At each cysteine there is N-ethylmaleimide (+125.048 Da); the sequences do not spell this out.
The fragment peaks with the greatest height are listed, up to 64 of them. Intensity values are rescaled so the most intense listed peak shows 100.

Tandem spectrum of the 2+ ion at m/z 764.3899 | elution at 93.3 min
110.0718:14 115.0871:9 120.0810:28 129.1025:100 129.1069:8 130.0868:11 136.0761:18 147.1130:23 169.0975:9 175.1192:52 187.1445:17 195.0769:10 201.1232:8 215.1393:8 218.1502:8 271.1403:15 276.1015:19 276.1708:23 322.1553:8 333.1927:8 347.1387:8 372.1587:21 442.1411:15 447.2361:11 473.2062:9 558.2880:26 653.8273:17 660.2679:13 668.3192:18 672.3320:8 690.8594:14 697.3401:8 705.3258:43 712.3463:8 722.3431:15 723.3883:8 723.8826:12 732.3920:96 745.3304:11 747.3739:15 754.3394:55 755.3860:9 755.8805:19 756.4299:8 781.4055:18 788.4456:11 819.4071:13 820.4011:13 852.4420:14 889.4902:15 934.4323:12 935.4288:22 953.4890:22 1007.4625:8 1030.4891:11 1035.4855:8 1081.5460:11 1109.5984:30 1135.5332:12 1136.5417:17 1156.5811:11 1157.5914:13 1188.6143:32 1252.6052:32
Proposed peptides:
  FKGNQTALAQFM[Oxidation]R (confidence 0.99)
PTMs: oxidation on M12; Molecular formula: C67H106N20O19S; Precursor error: -0.7 ppm; Matched intensity: 38%; Bonds covered: 10 of 12; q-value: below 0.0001; Source protein: Nuclear pore complex protein Nup133 (Nup133, Q9VCW3); Location: 963-975; Protein's organism: Drosophila melanogaster
Ion assignments: 120.0810: immonium F | 175.1192: y1 | 276.1708: b2 | 322.1553: y2 | 333.1927: b3 | 447.2361: b4 | 668.3192: y5 | 690.8594: y12++ | 732.3920: parent-CH4SO++ | 747.3739: b7 | 755.3860: parent-H2O++ | 755.8805: parent-NH3++ | 781.4055: y6 | 788.4456: y7-CH4SO | 852.4420: y7 | 889.4902: y8-CH4SO | 953.4890: y8 | 1081.5460: y9 | 1188.6143: b11-H2O | 1252.6052: y11

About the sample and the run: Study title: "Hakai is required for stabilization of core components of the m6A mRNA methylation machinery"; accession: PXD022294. Species sampled: Drosophila melanogaster. Peptides were generated by digestion with trypsin. The spectra come from Q Exactive Plus, and fragmentation was by HCD.